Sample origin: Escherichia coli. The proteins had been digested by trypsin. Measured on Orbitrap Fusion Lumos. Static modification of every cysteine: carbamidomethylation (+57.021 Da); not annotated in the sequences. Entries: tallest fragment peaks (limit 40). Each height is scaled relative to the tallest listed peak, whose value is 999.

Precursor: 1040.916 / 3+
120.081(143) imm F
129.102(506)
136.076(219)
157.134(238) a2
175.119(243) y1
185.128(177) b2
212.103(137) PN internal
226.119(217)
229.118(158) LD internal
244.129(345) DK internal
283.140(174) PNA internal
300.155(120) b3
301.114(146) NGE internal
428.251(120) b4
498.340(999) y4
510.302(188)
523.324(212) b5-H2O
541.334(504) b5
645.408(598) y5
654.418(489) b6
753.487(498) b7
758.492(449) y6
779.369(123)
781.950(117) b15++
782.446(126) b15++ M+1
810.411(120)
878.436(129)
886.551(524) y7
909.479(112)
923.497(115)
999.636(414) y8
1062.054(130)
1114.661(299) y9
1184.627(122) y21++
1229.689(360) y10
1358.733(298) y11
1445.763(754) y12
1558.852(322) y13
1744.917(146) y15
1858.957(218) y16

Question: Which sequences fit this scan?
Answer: ALDKLIVKPNAVNGELSEDDIQLFPLLR, confident, 99%

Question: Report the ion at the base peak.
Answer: m/z 498.340 is y4: the last 4 residues (PLLR), charge 1+.

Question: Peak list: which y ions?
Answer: y1, y4, y5, y6, y7, y8, y9, y10, y11, y12, y13, y15, y16 and y21.